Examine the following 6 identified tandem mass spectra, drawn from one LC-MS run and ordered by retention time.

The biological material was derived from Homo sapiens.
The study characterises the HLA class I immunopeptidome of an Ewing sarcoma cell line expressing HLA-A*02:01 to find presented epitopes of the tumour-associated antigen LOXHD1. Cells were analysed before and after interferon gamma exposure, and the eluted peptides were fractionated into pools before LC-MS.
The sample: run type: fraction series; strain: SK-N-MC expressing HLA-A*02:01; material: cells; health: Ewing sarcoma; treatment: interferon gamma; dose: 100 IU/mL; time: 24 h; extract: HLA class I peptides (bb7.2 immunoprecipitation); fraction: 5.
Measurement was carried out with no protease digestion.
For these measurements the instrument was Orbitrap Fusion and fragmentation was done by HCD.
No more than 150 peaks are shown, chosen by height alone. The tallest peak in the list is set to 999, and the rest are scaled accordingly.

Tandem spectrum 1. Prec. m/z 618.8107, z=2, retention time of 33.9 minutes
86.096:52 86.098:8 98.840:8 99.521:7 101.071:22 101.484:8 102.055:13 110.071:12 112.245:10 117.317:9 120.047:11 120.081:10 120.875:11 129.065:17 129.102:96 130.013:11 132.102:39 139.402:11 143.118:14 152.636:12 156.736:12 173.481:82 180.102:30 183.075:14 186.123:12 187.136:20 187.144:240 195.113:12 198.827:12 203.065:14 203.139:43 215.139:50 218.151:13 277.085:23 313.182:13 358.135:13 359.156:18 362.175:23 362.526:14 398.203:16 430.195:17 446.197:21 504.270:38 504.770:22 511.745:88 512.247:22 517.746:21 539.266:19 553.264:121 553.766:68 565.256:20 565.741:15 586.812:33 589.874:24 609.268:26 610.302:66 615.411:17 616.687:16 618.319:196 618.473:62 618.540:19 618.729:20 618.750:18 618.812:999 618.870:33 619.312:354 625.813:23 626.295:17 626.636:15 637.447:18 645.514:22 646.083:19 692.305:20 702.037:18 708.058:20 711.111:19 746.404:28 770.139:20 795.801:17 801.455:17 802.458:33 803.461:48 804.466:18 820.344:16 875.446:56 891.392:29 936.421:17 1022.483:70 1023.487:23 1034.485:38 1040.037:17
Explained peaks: y1 +L 132.102; y2 +A 203.139; y7 746.404; y8 +E 875.446; y9 +M[+15.9949] 1022.483; y9²⁺ 511.745; b2 +TL 215.139; b3 +M[+15.9949] 362.175; b9 1034.485; b9²⁺ 517.746; b10²⁺ +A 553.264; a2 187.144; parent-CH4SO²⁺ 586.812; parent-NH3²⁺ 610.302; parent²⁺ 618.812; int(GK) 186.123; int(M[+15.9949]E) 277.085; int(TQE) 359.156; int(TQEA) 430.195; imm(L/I) 86.096; imm(Q) 101.071; imm(E) 102.055; y9²⁺ M+1 512.247; b10²⁺ M+1 553.766; parent²⁺ M+1 619.312; y9 M+1 1023.487
First choice: TLM[+15.9949]EGKTQEAL
ID confidence: high
Chemical formula: C51H89N13O20S | Error: +0.1 ppm | Cleavages seen: 5 of 10

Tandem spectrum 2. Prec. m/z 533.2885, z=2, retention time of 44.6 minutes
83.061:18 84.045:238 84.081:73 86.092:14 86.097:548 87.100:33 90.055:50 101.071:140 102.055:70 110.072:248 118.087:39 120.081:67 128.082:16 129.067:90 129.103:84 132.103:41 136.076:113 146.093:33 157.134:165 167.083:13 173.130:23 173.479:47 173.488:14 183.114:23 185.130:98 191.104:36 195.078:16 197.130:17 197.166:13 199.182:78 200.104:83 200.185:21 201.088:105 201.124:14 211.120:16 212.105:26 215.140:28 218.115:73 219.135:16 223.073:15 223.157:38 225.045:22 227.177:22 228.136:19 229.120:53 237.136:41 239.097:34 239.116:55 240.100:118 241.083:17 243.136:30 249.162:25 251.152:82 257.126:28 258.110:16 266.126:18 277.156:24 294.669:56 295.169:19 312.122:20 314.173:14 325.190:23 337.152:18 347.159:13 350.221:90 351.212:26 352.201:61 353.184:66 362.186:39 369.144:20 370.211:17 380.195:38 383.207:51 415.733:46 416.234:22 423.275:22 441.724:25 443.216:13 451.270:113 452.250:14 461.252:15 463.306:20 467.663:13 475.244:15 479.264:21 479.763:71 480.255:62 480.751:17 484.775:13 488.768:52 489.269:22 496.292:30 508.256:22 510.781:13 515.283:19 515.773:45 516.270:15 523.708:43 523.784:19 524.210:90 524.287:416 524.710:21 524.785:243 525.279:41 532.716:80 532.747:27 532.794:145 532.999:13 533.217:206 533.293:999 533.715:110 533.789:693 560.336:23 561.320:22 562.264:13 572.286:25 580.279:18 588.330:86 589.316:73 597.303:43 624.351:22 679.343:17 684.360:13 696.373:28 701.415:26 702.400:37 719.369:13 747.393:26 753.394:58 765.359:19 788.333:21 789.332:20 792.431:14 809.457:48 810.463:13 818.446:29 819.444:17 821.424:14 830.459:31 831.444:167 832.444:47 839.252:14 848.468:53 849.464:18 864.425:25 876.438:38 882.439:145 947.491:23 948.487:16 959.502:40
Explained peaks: y1 +A 90.055; y2 +Q 218.115; y3 +E 347.159; y5 +HL 597.303; y6 +V 696.373; y7 +L 809.457; b2 +QQ 257.126; b3 +L 370.211; b7 848.468; b8²⁺ +Q 488.768; y2-H2O 200.104; y2-NH3 201.088; y4-NH3 443.216; y5-NH3 580.279; y6-NH3 679.343; y7-NH3 792.431; b2-H2O 239.116; b2-NH3 240.100; b3-H2O 352.201; b3-NH3 353.184; b4-H2O 451.270; b4-NH3 452.250; b5-H2O 588.330; b5-NH3 589.316; b5-H2O²⁺ 294.669; b6-H2O 701.415; b6-NH3 702.400; b6-H2O²⁺ 351.212; b7-H2O 830.459; b7-NH3 831.444; b7-H2O²⁺ 415.733; b8-NH3 959.502; b8-H2O²⁺ 479.763; b8-NH3²⁺ 480.255; a1 101.071; parent-H2O²⁺ 524.287; parent²⁺ 533.293; int(LE-CO) 215.140; int(HL-CO) 223.157; int(VH) 237.136; int(LE) 243.136; int(HL) 251.152; int(EQ) 258.110; int(LVH) 350.221; int(HLE-H2O) 362.186; int(HLE) 380.195; int(LVHL) 463.306; int(VHLE) 479.264; int(HLEQ) 508.256; imm(E-H2O) 84.045; imm(L/I) 86.097; imm(E) 102.055; imm(H) 110.072; imm(L/I) M+1 87.100; b5-H2O²⁺ M+1 295.169; b7-H2O²⁺ M+1 416.234; b8²⁺ M+1 489.269; parent-H2O²⁺ M+1 524.785; y7 M+1 810.463; b7-NH3 M+1 832.444; b7 M+1 849.464
First choice: QQLVHLEQA
ID confidence: high
Chemical formula: C46H76N14O15 | Error: +0.9 ppm | Cleavages seen: 6 of 8
Likely co-fragmented peptide: ALEEQLHQV (2+, m/z 533.78): y1 118.087; b2 185.130; b3 314.173; y3 383.207; y4 496.292; y5 624.351; b6 684.360; y6 753.394; b7 821.424; y7 882.439

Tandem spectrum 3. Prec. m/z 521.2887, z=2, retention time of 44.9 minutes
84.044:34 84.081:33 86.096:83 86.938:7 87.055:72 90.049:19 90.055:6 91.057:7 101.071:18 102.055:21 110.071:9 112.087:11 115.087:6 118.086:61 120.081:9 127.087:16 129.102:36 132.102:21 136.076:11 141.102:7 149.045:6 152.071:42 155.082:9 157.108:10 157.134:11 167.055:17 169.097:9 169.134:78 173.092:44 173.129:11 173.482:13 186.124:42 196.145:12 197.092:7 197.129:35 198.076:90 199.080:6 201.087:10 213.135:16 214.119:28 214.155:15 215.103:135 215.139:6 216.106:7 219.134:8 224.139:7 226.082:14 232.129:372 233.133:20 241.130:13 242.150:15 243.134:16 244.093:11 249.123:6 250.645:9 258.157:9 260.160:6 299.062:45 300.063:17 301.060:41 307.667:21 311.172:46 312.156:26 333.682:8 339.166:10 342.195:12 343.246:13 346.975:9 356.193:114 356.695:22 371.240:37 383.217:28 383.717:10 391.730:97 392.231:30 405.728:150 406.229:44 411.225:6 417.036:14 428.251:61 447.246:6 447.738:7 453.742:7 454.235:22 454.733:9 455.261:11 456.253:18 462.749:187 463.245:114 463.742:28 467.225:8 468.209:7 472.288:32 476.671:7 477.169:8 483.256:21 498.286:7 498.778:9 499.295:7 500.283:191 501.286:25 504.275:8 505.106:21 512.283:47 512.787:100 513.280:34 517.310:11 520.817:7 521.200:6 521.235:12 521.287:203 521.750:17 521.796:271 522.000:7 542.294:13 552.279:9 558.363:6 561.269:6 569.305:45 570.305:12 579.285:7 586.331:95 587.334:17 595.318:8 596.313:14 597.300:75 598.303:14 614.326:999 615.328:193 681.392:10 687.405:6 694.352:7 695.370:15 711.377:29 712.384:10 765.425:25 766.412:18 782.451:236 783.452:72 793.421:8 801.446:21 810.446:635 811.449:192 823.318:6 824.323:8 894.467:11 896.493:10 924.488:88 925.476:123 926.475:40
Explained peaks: y1 +V 118.086; y2 +N 232.129; y4 +PV 428.251; y5 +N 542.294; b2 +RT 258.157; b3 +L 371.240; b4 +E 500.283; b4²⁺ 250.645; b5 +N 614.326; b5²⁺ 307.667; b6 +P 711.377; b6²⁺ 356.193; b7 +V 810.446; b7²⁺ 405.728; b8 +N 924.488; b8²⁺ 462.749; y2-H2O 214.119; y2-NH3 215.103; y4-NH3 411.225; y7-H2O 766.412; b2-NH3 241.130; b4-NH3 483.256; b5-H2O 596.313; b5-NH3 597.300; b6-NH3 694.352; b7-NH3 793.421; b8-H2O²⁺ 453.742; b8-NH3²⁺ 454.235; a3 343.246; a4 472.288; a5 586.331; a7 782.451; a8 896.493; parent-H2O²⁺ 512.283; parent²⁺ 521.287; int(PV-CO) 169.134; int(PV) 197.129; int(TL) 215.139; int(EN-H2O) 226.082; int(LE) 243.134; int(EN) 244.093; int(NPV) 311.172; imm(E-H2O) 84.044; imm(L/I) 86.096; imm(N) 87.055; imm(E) 102.055; imm(R-NH3) 112.087; y2-NH3 M+1 216.106; y2 M+1 233.133; b6²⁺ M+1 356.695; b7²⁺ M+1 406.229; b8-NH3²⁺ M+1 454.733; b4 M+1 501.286; a5 M+1 587.334; b5-NH3 M+1 598.303; b5 M+1 615.328; b6 M+1 712.384; a7 M+1 783.452; b7 M+1 811.449
First choice: RTLENPVNV
ID confidence: high
Chemical formula: C44H76N14O15 | Error: +1.3 ppm | Cleavages seen: 7 of 8

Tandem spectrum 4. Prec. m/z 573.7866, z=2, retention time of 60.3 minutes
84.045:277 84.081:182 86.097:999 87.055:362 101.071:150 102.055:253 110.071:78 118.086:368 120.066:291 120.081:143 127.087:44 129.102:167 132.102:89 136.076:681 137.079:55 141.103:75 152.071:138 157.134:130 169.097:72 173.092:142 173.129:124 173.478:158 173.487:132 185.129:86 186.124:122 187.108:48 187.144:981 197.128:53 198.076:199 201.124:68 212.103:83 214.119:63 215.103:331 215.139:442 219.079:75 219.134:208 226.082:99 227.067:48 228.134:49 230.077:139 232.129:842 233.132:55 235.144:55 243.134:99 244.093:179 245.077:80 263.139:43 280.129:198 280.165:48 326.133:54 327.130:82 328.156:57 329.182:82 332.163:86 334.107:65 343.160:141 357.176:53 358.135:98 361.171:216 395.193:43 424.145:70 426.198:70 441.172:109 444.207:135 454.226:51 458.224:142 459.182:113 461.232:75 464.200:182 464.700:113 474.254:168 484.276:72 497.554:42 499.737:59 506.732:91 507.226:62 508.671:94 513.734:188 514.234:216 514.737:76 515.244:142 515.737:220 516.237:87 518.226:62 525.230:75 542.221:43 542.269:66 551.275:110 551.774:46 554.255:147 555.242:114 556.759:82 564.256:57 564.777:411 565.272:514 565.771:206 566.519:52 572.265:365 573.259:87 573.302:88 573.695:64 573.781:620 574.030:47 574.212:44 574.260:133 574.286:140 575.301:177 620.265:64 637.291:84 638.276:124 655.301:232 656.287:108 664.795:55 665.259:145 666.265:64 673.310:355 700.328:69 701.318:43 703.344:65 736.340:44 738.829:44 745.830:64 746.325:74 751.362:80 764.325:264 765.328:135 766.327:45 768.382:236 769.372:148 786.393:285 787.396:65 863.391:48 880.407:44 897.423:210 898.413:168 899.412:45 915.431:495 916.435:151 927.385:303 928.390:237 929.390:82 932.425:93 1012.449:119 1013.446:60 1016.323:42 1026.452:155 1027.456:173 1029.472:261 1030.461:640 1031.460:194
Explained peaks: y1 +V 118.086; y2 +N 232.129; y3 +E 361.171; y4 +L 474.254; y8 932.425; b2 +TL 215.139; b3 +N 329.182; b4 +D 444.207; b6 +QT 673.310; b7 +L 786.393; b8 +E 915.431; b9 +N 1029.472; y2-H2O 214.119; y2-NH3 215.103; y3-H2O 343.160; b2-H2O 197.128; b4-H2O 426.198; b5-H2O 554.255; b5-NH3 555.242; b6-H2O 655.301; b6-NH3 656.287; b7-H2O 768.382; b7-NH3 769.372; b8-H2O 897.423; b8-NH3 898.413; b9-NH3 1012.449; a2 187.144; parent-H2O²⁺ 564.777; parent-NH3²⁺ 565.272; parent²⁺ 573.781; int(LN) 228.134; int(ND) 230.077; int(LE) 243.134; int(DQ) 244.093; int(LEN) 357.176; int(NDQ) 358.135; int(DQTL) 458.224; int(NDQT) 459.182; imm(E-H2O) 84.045; imm(L/I) 86.097; imm(N) 87.055; imm(Q) 101.071; imm(E) 102.055; y2 M+1 233.132; parent-NH3²⁺ M+1 565.771; b7 M+1 787.396; b8-NH3 M+1 899.412; b8 M+1 916.435; b9-NH3 M+1 1013.446
First choice: TLNDQTLENV
ID confidence: high
Chemical formula: C47H79N13O20 | Error: +1.9 ppm | Cleavages seen: 7 of 9

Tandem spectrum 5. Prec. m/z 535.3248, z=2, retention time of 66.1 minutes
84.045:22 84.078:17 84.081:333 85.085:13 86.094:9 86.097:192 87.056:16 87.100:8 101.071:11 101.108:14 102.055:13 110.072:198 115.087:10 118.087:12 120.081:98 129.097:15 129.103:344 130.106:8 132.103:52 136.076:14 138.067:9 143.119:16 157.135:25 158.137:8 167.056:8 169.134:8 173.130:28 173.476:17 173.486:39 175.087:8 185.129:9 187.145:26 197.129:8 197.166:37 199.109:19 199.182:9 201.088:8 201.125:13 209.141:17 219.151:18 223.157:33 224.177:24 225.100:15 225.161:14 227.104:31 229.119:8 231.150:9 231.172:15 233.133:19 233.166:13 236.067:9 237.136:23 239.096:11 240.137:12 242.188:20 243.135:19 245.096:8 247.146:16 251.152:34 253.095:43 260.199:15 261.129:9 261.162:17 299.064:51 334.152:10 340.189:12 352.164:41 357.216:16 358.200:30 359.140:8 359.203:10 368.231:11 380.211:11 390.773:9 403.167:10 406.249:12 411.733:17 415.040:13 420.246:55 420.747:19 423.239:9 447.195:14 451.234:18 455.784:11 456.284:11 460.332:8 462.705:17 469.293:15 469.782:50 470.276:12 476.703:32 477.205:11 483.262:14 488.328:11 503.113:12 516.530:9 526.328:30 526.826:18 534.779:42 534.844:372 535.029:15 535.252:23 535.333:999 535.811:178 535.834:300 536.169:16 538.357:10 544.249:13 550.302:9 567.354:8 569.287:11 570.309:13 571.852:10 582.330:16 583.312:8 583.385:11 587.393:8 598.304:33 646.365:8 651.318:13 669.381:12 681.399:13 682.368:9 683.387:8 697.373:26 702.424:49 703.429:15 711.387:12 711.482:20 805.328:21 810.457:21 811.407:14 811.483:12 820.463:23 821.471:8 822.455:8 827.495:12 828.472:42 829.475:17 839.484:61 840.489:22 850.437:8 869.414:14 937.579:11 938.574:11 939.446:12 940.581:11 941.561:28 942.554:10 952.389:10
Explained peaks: y1 +I 132.103; y2 +V 231.172; y3 +H 368.231; y4 +D 483.262; y5 +V 582.330; y6 +V 681.399; y7 +F 828.472; y8 +L 941.561; b2 +KL 242.188; b4 +FV 488.328; b5 +V 587.393; b6 +D 702.424; b7 +H 839.484; b7²⁺ 420.246; b8²⁺ +V 469.782; y7-H2O 810.457; b2-H2O 224.177; b2-NH3 225.161; b7-NH3 822.455; b7-NH3²⁺ 411.733; a1 101.108; a4 460.332; parent-H2O²⁺ 526.328; int(VDH) 352.164; int(VVDH) 451.234; imm(K-NH3) 84.081; imm(L/I) 86.097; imm(H) 110.072; imm(F) 120.081; imm(K-NH3) M+1 85.085; imm(L/I) M+1 87.100; b7²⁺ M+1 420.747; parent-H2O²⁺ M+1 526.826; b6 M+1 703.429; y7 M+1 829.475; b7 M+1 840.489
First choice: KLFVVDHVI
ID confidence: high
Chemical formula: C52H84N12O12 | Error: +1.8 ppm | Cleavages seen: 8 of 8
Likely co-fragmented peptide: KLLKDLPEL (2+, m/z 534.84): y3 358.200; b6 711.482; y7 827.495; b8 937.579; y8 940.581

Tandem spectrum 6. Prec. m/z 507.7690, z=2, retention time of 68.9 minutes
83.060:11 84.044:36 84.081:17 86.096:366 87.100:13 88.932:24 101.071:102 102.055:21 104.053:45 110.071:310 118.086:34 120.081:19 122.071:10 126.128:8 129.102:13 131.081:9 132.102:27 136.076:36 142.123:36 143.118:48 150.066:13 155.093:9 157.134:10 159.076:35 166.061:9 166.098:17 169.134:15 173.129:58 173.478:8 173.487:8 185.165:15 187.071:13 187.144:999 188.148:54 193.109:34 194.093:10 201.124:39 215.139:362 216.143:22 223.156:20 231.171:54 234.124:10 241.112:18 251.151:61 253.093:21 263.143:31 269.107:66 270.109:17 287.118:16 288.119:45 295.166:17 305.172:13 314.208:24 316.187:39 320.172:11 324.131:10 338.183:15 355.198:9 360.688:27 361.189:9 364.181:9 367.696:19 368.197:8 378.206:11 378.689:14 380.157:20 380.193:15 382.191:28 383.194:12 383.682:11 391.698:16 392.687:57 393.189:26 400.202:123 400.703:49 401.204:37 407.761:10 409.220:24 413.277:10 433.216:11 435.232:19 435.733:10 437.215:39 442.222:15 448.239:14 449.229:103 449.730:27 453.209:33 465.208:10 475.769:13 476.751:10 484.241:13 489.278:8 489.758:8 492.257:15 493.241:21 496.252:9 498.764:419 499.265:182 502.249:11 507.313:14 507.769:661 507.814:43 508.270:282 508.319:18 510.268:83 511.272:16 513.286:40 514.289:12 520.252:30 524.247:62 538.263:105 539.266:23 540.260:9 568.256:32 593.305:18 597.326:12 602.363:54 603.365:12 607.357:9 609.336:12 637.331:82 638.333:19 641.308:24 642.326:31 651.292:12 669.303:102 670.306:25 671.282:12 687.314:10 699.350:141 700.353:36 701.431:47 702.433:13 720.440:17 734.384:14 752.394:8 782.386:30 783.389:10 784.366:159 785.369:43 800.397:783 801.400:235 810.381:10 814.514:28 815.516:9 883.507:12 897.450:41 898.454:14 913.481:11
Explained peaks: y1 +I 132.102; y2 +M 263.143; y3 +H 400.202; y4 +L 513.286; y5 +E 642.326; y6 +G 699.350; y7 +T 800.397; y8 +L 913.481; b2 +TL 215.139; b3 +T 316.187; b5 +GE 502.249; b7 +LH 752.394; b8²⁺ +M 442.222; y3-H2O 382.191; y7-H2O 782.386; y7-H2O²⁺ 391.698; y8-H2O²⁺ 448.239; b4-H2O 355.198; b5-H2O 484.241; b6-H2O 597.326; b7-H2O 734.384; b7-H2O²⁺ 367.696; b8-H2O²⁺ 433.216; a2 187.144; parent-H2O²⁺ 498.764; parent²⁺ 507.769; int(TG-CO) 131.081; int(TG) 159.076; int(GE) 187.071; int(LH-CO) 223.156; int(HM-CO) 241.112; int(LH) 251.151; int(HM) 269.107; int(TGE-H2O) 270.109; int(TGE) 288.119; int(ELH) 380.193; int(LTGE) 401.204; int(GELH) 437.215; imm(E-H2O) 84.044; imm(L/I) 86.096; imm(E) 102.055; imm(M) 104.053; imm(H) 110.071; imm(L/I) M+1 87.100; a2 M+1 188.148; b2 M+1 216.143; b7-H2O²⁺ M+1 368.197; y3-H2O M+1 383.194; parent-H2O²⁺ M+1 499.265; parent²⁺ M+1 508.270; y4 M+1 514.289; y6 M+1 700.353; y7-H2O M+1 783.389; y7 M+1 801.400
First choice: TLTGELHMI
ID confidence: high
Chemical formula: C44H75N11O14S | Error: +1.9 ppm | Cleavages seen: 8 of 8
Likely co-fragmented peptide: SLHDAIM[+15.9949]IV (2+, m/z 507.77): y1 118.086; b2 201.124; y2 231.171; b3 338.183; y3 378.206; b4 453.209; b5 524.247; b6 637.331; b7 784.366; b8 897.450